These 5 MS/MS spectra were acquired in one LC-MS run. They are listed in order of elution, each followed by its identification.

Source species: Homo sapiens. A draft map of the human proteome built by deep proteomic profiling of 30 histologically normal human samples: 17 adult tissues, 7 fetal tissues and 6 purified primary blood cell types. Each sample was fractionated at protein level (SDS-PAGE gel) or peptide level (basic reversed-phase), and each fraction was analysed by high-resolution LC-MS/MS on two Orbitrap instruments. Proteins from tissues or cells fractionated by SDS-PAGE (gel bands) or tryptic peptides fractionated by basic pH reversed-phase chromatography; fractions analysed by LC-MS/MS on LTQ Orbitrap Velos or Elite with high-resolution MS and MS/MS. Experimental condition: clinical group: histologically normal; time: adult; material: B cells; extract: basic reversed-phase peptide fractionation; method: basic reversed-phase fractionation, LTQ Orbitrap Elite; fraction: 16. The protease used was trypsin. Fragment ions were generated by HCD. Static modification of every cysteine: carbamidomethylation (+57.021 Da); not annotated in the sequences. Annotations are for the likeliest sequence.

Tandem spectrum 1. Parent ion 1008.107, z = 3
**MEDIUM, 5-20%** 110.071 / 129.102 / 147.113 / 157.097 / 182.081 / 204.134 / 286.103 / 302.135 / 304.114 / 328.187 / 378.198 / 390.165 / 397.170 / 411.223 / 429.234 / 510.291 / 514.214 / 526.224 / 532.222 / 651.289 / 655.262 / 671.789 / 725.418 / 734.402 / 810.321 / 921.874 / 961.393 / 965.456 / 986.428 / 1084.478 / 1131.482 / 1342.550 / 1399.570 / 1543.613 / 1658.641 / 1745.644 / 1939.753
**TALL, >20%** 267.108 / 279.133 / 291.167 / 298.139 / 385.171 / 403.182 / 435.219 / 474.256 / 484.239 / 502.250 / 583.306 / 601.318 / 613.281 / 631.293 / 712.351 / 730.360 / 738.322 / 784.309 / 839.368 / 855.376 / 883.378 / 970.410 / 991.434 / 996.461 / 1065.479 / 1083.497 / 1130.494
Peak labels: y1 147.113; y2 204.134; y3 291.167; y4 378.198; y5 435.219; y7 651.289; y8 738.322; y9 839.368; y10 986.428; y12 1130.494; y14 2+ 671.789; y20 2+ 921.874; y21 2+ 970.410; b2 267.108; b5 526.224; b6 655.262; b7 784.309; b8 883.378; b9 996.461; b10 1083.497; y1-H2O 129.102; y21-H2O 2+ 961.393; b10-H2O 1065.479; a8 855.376; internal-SSE-H2O 286.103; internal-EAT 302.135; internal-SSE 304.114; internal-PPSD 397.170; internal-EVLS 429.234; immonium H 110.071
Top hit: HEATSEEVLSPPSDSGGPDGSFTSSEGSSGK (prob. 99%)

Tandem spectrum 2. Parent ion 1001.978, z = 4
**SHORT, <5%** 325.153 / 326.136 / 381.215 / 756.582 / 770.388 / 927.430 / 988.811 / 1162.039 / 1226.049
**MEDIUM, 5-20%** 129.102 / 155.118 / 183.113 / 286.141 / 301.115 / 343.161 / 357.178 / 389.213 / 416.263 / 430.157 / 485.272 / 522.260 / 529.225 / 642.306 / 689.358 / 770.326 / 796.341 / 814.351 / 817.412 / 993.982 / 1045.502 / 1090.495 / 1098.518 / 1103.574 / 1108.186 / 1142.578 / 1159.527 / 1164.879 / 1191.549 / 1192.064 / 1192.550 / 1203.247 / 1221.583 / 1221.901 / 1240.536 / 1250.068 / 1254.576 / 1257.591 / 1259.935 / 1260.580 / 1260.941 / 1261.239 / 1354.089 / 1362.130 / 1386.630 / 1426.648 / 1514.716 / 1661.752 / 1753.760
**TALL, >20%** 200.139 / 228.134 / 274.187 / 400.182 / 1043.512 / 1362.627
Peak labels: y2 274.187; y3 389.213; y6 689.358; y7 817.412; y9 1043.512; y9 2+ 522.260; y10 1142.578; y11 1257.591; y12 1386.630; y19 2+ 1098.518; y21 2+ 1191.549; y24 2+ 1362.130; y26 3+ 988.811; y31 3+ 1164.879; y33 3+ 1221.583; y34 3+ 1259.935; b2 228.134; b3 343.161; b4 400.182; b3-H2O 325.153; b3-NH3 326.136; b8-NH3 796.341; a2 200.139; internal-IDG 286.141; internal-GDQ 301.115; internal-QEV 357.178; internal-GDQE 430.157; y24 2+ M+1 1362.627
Top hit: NIDGIGDQEVIKPEN[+0.9840]GEHQDSTLKEDVPEQGKDDVR (prob. 85%)

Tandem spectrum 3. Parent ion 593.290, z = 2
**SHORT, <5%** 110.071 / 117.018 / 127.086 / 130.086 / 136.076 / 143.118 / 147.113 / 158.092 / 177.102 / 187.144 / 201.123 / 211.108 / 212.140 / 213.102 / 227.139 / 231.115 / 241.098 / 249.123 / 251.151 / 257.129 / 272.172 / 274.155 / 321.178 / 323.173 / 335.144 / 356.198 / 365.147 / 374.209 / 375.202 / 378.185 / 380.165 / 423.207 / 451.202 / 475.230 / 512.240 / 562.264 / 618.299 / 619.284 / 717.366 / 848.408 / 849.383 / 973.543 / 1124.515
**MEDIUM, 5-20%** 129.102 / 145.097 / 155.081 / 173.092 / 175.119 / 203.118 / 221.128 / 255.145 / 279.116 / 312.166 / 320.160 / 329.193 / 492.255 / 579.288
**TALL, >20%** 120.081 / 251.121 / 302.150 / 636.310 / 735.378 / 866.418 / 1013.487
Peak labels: y1 175.119; y2 272.172; y3 329.193; y4 492.255; y5 579.288; y6 636.310; y7 735.378; y8 866.418; y9 1013.487; b2 173.092; b3 320.160; b4 451.202; y1-NH3 158.092; y2-NH3 255.145; y3-NH3 312.166; y4-NH3 475.230; y5-NH3 562.264; y6-H2O 618.299; y6-NH3 619.284; y7-H2O 717.366; y8-H2O 848.408; b2-H2O 155.081; b3-H2O 302.150; a2 145.097; a4 423.207; internal-TF-CO 221.128; internal-MV 231.115; internal-TF 249.123; internal-FM-CO 251.121; internal-FM 279.116; internal-GSYG 365.147; internal-FMV 378.185; internal-TFM 380.165; immonium F 120.081; immonium Y 136.076
Top hit: ATFMVGSYGPR (prob. 99%)

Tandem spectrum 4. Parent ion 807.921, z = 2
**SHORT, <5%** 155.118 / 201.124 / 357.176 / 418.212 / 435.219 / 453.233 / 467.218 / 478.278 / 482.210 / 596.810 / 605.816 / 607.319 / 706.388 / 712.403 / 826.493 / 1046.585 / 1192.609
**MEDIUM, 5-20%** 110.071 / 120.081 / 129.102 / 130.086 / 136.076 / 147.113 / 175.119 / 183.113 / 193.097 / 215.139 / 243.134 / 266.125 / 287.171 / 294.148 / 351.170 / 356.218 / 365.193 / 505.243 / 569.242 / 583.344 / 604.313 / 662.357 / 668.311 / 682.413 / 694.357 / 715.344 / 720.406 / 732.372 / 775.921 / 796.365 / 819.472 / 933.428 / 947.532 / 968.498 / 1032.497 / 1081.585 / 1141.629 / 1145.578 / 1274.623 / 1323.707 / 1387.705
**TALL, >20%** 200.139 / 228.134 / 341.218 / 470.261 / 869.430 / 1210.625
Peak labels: y1 147.113; y2 294.148; y3 351.170; y4 482.210; y5 569.242; y6 668.311; y7 796.365; y8 933.428; y8 2+ 467.218; y9 1032.497; y10 1145.578; y11 1274.623; y12 1387.705; y12 2+ 694.357; b2 228.134; b3 341.218; b4 470.261; b5 583.344; b6 682.413; b7 819.472; b8 947.532; y1-H2O 129.102; y1-NH3 130.086; y3-CH4SO 287.171; y4-CH4SO 418.212; y5-CH4SO 505.243; y6-CH4SO 604.313; y7-CH4SO 732.372; y8-CH4SO 869.430; y8-CH4SO 2+ 435.219; y9-CH4SO 968.498; y10-CH4SO 1081.585; y11-CH4SO 1210.625; y12-CH4SO 1323.707; y12-CH4SO 2+ 662.357; b4-NH3 453.233; a2 200.139; prec-CH4SO 2+ 775.921; internal-IE-CO 215.139; internal-IE 243.134; internal-HQ 266.125; internal-IIE 356.218; internal-VHQ 365.193; internal-LVHQ 478.278; immonium H 110.071
Top hit: NIIELVHQVSMGM[+15.9949]K (prob. 98%)

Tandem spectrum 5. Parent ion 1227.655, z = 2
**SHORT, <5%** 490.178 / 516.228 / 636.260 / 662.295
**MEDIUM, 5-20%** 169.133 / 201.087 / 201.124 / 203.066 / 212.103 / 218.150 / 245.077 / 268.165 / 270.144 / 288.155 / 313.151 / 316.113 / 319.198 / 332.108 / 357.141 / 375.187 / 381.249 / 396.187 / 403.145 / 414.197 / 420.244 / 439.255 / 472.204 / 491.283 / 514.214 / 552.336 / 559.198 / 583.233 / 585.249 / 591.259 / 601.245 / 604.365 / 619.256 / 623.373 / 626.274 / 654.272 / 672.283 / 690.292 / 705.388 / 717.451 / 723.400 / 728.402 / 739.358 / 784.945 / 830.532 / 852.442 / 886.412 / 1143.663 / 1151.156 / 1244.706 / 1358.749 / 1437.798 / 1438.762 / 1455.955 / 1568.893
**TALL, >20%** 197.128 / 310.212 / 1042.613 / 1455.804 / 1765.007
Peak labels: y2 218.150; y3 319.198; y4 420.244; y5 491.283; y6 604.365; y7 717.451; y8 830.532; y10 1042.613; y11 1143.663; y12 1244.706; y13 1358.749; y14 1455.804; y14 2+ 728.402; y15 1568.893; y15 2+ 784.945; y17 1765.007; b3 288.155; b4 375.187; b6 619.256; b7 690.292; b9 886.412; y2-NH3 201.124; y14-H2O 1437.798; b3-H2O 270.144; b5-H2O 472.204; b6-H2O 601.245; b7-H2O 672.283; a6 591.259; a7 662.295; internal-PV-CO 169.133; internal-PV 197.128; internal-EA 201.087; internal-SD 203.066; internal-PN 212.103; internal-DE 245.077; internal-APV 268.165; internal-PVL 310.212; internal-PNT 313.151; internal-DEA 316.113; internal-SDE 332.108; internal-APVL 381.249; internal-SDEA 403.145; internal-PNTT 414.197; internal-PDLL 439.255; internal-PDLLL 552.336; internal-PDLLLA 623.373; internal-PNTTPD 626.274
Top hit: SSLSDEAPVLPNTTPDLLLATTAK (prob. 99%)